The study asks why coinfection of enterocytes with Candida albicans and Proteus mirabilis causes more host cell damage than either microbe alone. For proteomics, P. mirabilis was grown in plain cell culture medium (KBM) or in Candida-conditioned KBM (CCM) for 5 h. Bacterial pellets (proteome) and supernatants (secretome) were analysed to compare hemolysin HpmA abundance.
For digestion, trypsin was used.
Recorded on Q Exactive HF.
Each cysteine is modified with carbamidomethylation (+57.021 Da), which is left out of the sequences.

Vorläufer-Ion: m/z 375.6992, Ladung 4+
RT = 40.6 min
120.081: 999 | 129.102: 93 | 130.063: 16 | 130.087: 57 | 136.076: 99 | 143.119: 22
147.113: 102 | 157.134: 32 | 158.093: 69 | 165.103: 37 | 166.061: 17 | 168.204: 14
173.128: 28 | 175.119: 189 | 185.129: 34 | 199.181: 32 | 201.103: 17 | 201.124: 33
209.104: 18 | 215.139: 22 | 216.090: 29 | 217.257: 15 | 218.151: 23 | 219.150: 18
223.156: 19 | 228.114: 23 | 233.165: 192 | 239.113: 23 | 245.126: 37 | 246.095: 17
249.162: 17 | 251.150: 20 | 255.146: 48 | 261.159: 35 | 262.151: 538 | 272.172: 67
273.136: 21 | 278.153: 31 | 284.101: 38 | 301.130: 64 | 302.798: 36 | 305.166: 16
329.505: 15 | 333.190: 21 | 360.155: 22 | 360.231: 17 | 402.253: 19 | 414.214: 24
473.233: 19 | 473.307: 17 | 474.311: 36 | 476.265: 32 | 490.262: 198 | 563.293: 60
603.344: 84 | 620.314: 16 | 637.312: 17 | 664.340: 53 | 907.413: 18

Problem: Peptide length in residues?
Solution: 13 residues long.

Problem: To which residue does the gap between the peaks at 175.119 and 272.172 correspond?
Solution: A gap of 97.053 fits proline (P), residue mass 97.053.

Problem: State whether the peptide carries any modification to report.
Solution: Modifications to report: none.

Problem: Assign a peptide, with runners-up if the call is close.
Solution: LYHLATHTSGFPR (very high, 99%)

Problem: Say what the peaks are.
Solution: 175.119 = y1; 272.172 = y2; 476.265 = y4; 563.293 = y5; 664.340 = y6; 414.214 = b3; 158.093 = y1-NH3; 255.146 = y2-NH3; 249.162 = a2; 157.134 = internal LA-CO; 185.129 = internal LA; 223.156 = internal HL-CO; 239.113 = internal TH; 251.150 = internal HL; 273.136 = internal YH-CO; 301.130 = internal YH; 120.081 = Imm-F; 136.076 = Imm-Y

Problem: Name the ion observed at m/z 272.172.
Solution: The peak at m/z 272.172 is assigned to y2, which represents the last 2 residues (PR), charge 1+.

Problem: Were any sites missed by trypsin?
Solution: No.

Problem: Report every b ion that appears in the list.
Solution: b3.

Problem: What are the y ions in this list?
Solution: y1, y2, y4, y5 and y6.